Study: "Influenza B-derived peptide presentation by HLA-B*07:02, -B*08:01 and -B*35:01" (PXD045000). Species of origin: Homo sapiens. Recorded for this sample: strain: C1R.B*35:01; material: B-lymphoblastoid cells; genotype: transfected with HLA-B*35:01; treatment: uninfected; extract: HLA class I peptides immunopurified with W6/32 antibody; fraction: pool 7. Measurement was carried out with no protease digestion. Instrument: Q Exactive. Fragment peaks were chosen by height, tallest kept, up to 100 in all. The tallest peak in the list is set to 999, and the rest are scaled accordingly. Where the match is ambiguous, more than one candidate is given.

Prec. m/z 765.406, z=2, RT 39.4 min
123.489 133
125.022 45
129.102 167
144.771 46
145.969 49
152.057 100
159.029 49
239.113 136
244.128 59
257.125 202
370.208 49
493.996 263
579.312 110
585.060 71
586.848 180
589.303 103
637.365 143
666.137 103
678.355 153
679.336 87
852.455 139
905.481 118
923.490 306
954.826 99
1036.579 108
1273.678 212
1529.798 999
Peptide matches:
1. KDSYIASQGPLLHT [99%]
Modifications: none; Elemental formula: C68H108N18O22; Calculated monoisotopic mass: 1528.7886 Da; Explained intensity: 64%; Backbone bonds with an ion: 7 of 13; From protein: Receptor-type tyrosine-protein phosphatase alpha (PTPRA, P18433); Position in protein: 600-613; Organism: Homo sapiens; Measured neutral mass: 1528.797 Da
Interpreted peaks: 1529.798 -> prec; 923.490 -> y9; 1273.678 -> b12; 257.125 -> y2; 678.355 -> b6; 637.365 -> y6; 852.455 -> y8; 239.113 -> y2-H2O; 905.481 -> y9-H2O; 1036.579 -> y10; 589.303 -> b5-H2O; 244.128 -> b2; 370.208 -> y3